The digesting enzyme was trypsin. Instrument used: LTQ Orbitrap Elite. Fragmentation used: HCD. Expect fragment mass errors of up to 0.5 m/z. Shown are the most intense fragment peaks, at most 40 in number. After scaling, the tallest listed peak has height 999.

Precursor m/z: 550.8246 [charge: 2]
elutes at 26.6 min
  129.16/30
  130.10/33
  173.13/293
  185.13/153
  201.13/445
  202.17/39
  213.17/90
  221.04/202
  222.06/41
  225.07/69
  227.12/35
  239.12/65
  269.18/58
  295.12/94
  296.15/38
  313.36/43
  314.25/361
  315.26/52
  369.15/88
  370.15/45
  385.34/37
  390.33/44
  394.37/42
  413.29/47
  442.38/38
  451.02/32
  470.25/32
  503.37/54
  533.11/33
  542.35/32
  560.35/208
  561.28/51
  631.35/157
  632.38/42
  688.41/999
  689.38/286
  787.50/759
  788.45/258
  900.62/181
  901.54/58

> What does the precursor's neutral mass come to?
The neutral mass is 1099.635 Da, from (m/z − 1.00728) × 2.

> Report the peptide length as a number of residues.
The peptide is 11 residues long.

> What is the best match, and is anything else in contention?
{"SLIVGAGINTR": 0.99}

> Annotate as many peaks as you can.
y3 at 390.33, y4 at 503.37, y5 at 560.35, y6 at 631.35, y7 at 688.41, y8 at 787.50, y8++ at 394.37, y9 at 900.62, y9++ at 451.02, b2 at 201.13, b3 at 314.25, b4 at 413.29, b5 at 470.25, a2 at 173.13, a4 at 385.34, y5 M+1 at 561.28, y6 M+1 at 632.38, y7 M+1 at 689.38, y8 M+1 at 788.45, y9 M+1 at 901.54